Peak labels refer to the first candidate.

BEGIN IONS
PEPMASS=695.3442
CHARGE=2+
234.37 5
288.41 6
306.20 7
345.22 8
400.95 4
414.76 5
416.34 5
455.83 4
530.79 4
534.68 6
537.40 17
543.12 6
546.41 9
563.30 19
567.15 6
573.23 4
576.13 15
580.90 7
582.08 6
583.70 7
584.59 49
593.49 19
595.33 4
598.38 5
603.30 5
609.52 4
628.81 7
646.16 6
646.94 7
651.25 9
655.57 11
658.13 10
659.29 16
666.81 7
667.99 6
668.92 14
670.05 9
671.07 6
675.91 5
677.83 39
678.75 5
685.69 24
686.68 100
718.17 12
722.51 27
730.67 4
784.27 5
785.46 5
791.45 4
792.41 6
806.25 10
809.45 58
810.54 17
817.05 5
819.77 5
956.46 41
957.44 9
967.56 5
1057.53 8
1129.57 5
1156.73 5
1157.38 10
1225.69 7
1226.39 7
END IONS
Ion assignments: 686.68 -> parent-H2O(2+); 809.45 -> y_8; 584.59 -> y_11-H2O(2+); 956.46 -> y_9; 722.51 -> y_7; 563.30 -> b_5-H2O; 593.49 -> y_11(2+); 537.40 -> y_5; 810.54 -> y_8 iso1; 957.44 -> y_9 iso1; 651.25 -> b_6-NH3; 1057.53 -> b_10; 306.20 -> b_3; 792.41 -> y_8-NH3; 416.34 -> b_4-H2O; 1156.73 -> b_11; 791.45 -> y_8-H2O
Candidate peptides:
- FGTQFSGQGFVSK [near certain, 99%]
Modified residues: none
Chemical formula: C64H92N16O19
Backbone bonds with an ion: 8 of 12
Protein: Uncharacterized protein (M408DRAFT_329560, A0A0C3B7V0)
Location: 111-123
Organism: Serendipita vermifera
Observed mass: 1388.674 Da

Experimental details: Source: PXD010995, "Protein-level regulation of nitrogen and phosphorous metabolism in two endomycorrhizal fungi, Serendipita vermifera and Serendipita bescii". Taxon: Serendipita vermifera MAFF 305830. Sample conditions: method: 2D LC-MS/MS, LTQ Orbitrap. Enzyme: trypsin. Fragment m/z values are accurate only to about 0.5.